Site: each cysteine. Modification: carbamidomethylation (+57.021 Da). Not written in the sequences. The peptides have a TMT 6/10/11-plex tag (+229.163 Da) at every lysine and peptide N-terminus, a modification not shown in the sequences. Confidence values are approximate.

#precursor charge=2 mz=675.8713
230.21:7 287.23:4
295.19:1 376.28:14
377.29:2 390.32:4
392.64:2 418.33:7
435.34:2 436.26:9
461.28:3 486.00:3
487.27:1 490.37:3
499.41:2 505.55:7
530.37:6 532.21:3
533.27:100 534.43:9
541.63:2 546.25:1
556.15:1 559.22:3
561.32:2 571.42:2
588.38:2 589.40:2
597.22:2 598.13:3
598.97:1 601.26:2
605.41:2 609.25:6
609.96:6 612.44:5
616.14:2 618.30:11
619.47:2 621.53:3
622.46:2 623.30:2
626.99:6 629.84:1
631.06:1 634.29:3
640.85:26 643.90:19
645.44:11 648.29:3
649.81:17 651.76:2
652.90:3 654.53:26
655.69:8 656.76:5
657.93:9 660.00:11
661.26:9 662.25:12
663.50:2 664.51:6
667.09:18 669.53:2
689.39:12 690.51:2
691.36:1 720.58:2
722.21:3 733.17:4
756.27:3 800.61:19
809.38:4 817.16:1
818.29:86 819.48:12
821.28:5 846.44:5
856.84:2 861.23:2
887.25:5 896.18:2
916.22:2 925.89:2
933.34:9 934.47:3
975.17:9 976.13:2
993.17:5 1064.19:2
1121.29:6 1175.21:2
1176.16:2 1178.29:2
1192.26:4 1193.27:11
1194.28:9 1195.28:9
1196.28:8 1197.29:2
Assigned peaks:
376.28 y1 +K
618.30 y3 +LE
689.39 y4 +A
818.29 y5 +E
933.34 y6 +N(deam)
287.23 b1 +G
418.33 b2 +M
533.27 b3 +N(deam)
662.25 b4 +E
733.17 b5 +A
846.44 b6 +L
975.17 b7 +E
601.26 y3-NH3
667.09 p-H2O^2
377.29 y1 iso1
534.43 b3 iso1
619.47 y3 iso1
690.51 y4 iso1
819.48 y5 iso1
934.47 y6 iso1
976.13 b7 iso1
Likeliest peptide: GMN(deam)EALEK, secure, 98%
Precursor mass error: +1.0 ppm | Explained intensity: 46% | Neutral mass: 1349.728 Da

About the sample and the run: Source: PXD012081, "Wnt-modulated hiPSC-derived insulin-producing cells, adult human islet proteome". The sample was prepared from Homo sapiens. Conditions of this sample: run type: fraction series; material: hiPSC-derived pancreatic endocrine cells and adult pancreatic islets (mixed in TMT pool); extract: basic pH reversed-phase peptide fraction. Digested with trypsin. The instrument was Orbitrap Fusion, and the fragmentation method was CID. Fragment tolerance: 0.5 m/z.